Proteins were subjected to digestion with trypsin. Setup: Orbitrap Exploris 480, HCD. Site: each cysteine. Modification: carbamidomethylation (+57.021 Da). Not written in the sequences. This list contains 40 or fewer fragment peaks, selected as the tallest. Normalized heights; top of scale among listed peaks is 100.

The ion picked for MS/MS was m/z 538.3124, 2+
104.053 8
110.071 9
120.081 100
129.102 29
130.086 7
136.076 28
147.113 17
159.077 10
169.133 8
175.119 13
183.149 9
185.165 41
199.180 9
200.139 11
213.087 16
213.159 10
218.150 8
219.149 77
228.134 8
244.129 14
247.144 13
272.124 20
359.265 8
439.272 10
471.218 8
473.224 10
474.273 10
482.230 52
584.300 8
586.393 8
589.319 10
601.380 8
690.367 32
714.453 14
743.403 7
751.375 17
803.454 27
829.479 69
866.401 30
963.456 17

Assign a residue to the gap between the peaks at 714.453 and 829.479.
A residue mass of 115.027, that of aspartate (D), matches the observed gap of 115.026.

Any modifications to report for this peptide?
None to report.

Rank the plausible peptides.
FVDGAAGVLVK, probability 99%

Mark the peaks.
120.081 (Imm-F) | 129.102 (y1-H2O) | 130.086 (y1-NH3) | 147.113 (y1) | 219.149 (a2) | 228.134 (int. AGV) | 247.144 (b2) | 272.124 (int. VDG) | 359.265 (y3) | 586.393 (y6) | 714.453 (y8) | 829.479 (y9)

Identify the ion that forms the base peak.
Assignment for m/z 120.081: Imm-F, i.e. the immonium ion of phenylalanine.

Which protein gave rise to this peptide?
Isoleucine--tRNA ligase (ileS, Q8A9K9, Bacteroides thetaiotaomicron), residues 981 to 991 (other genes whose proteins hold it: 2).

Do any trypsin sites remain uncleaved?
Zero missed sites.

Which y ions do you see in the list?
y1, y3, y6, y8 and y9.